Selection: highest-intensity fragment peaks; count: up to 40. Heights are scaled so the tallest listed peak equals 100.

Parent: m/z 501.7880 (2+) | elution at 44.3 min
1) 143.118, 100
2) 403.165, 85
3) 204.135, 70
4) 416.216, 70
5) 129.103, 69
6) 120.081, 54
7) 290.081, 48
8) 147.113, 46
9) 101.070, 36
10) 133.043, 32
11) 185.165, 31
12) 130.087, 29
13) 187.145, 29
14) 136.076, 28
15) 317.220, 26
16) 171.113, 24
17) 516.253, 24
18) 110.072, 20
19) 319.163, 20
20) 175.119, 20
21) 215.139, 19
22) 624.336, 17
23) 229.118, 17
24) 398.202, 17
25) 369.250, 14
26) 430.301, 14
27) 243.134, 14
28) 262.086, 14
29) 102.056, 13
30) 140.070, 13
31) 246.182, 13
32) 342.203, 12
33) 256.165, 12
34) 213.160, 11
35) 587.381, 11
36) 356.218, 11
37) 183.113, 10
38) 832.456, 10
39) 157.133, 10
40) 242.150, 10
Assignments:
imm. E 102.06
y1-H2O 129.10
y1-NH3 130.09
imm. C(cam) 133.04
a2 143.12
y1 147.11
b2 171.11
y2 204.14
y3 317.22
internal ELL 356.22
internal C(cam)EL 403.17
y4 430.30
internal C(cam)ELL 516.25
y7 832.46
Peptide: AVC(cam)ELLIGK
Reliability: secure
Mods: carbamidomethylation on C3
Molecular formula: C44H79N11O13S
Matched intensity: 49%
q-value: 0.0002
Source protein: Sugar (Glycoside-Pentoside-Hexuronide) transporter (HMPREF9195_01025, A0AA87NN01)
Location: 612-620
Order not shown by the fragments: A1-V2, C3-L5

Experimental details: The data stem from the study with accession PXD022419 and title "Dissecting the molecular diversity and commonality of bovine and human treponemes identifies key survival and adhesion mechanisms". Sample conditions: material: cell pellet. Peptides were produced with trypsin as the protease. Instrument used: Q Exactive.